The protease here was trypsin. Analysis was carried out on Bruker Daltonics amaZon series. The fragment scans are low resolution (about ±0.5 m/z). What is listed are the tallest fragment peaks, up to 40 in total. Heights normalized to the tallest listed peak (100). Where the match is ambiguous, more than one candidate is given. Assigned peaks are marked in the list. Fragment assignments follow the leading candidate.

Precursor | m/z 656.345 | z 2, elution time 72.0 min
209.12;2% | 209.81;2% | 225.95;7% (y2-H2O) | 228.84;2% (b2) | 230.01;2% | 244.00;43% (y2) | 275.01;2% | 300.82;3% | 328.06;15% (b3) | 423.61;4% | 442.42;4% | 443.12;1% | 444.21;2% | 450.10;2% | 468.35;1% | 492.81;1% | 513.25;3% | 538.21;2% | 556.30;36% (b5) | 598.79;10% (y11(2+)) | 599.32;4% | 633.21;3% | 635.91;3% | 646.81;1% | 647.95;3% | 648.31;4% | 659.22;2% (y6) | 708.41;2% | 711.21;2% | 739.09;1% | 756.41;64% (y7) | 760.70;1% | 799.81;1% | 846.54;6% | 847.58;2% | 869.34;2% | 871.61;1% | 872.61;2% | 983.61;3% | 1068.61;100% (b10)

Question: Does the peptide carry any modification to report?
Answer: No.

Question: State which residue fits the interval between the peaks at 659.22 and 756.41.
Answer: Spacing 97.19 -> proline (P), residue mass 97.05.

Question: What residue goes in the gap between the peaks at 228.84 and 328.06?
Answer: The residue mass of valine (V) is 99.07, which matches the gap of 99.22.

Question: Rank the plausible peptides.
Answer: DLVLDPGSRDPK
Estimated confidence: confident, 99%
Other contenders: none in contention

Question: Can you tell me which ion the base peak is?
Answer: That's b10 at m/z 1068.61, in other words the first 10 residues (DLVLDPGSRD), charge 1+.

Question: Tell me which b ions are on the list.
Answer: b2, b3, b5 and b10.

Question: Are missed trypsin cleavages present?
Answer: The peptide has 1, after R9.